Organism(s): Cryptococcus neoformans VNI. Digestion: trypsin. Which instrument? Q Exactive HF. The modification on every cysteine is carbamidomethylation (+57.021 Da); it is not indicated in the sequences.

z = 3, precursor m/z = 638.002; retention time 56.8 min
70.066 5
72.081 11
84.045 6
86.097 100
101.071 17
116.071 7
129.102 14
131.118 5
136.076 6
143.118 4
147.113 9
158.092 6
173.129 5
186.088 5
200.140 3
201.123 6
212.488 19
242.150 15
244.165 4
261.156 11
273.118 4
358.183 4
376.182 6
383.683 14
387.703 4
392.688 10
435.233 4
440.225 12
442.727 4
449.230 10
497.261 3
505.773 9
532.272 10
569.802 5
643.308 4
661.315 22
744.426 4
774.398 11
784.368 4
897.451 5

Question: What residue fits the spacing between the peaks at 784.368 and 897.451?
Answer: Gap: 113.083 | Match: leucine or isoleucine (L/I) | Residue mass: 113.084

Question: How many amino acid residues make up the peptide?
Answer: Residue count: 17.

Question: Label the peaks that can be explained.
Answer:
y1 147.11
y2 261.16
y3 376.18
y5 532.27
y6 661.32
y7 774.40
y7++ 387.70
b3 358.18
b7 784.37
b7++ 392.69
b8 897.45
b8++ 449.23
b9++ 505.77
b10++ 569.80
y1-H2O 129.10
y6-H2O 643.31
y8-H2O++ 442.73
b7-H2O++ 383.68
b8-H2O++ 440.23
b9-NH3++ 497.26
SL-CO internal 173.13
SL internal 201.12
LQ internal 242.15
imm P 70.07
imm V 72.08
imm E-H2O 84.05
imm L/I 86.10
imm Q 101.07

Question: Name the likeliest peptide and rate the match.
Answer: NSRPNQSLLQIEGVDNK
Estimated probability: 0.99

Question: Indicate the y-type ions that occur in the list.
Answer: y1, y2, y3, y5, y6 and y7.

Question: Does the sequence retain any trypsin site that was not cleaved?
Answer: No, none.

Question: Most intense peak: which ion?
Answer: The annotation at m/z 86.097 is imm L/I, which stands for the immonium ion of leucine or isoleucine.